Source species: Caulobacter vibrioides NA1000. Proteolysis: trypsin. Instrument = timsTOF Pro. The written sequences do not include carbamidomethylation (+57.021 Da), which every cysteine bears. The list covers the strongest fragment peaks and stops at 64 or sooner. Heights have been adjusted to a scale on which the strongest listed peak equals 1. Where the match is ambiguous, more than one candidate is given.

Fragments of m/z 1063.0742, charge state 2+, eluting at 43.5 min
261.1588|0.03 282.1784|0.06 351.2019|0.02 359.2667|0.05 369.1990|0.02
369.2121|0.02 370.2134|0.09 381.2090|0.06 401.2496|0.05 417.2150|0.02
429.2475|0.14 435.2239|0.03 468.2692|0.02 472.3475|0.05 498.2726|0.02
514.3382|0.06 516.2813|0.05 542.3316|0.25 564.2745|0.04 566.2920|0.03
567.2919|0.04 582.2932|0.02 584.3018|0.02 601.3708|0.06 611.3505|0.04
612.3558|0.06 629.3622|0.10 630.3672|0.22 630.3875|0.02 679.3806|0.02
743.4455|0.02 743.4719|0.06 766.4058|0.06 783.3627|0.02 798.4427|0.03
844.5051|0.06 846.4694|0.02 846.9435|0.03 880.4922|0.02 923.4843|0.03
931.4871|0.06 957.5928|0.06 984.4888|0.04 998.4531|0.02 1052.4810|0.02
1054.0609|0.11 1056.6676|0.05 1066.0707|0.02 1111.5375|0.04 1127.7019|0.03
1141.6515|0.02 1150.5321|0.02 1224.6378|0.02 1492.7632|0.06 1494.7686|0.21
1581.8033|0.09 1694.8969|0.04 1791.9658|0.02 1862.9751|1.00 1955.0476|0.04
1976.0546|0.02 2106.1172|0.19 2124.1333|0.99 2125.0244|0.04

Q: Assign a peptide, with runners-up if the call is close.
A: AVYTFSNNTAVLTGDVILVK
Conf.: confident

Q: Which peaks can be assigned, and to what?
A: 359.2667: y3 | 417.2150: b4-H2O | 435.2239: b4 | 472.3475: y4 | 564.2745: b5-H2O | 582.2932: b5 | 743.4719: y7 | 783.3627: b7 | 844.5051: y8 | 957.5928: y9 | 998.4531: b9 | 1052.4810: b10-NH3 | 1054.0609: parent-H2O++ | 1056.6676: y10 | 1127.7019: y11 | 1150.5321: b11-H2O | 1791.9658: y17 | 1862.9751: b18-NH3 | 1955.0476: y18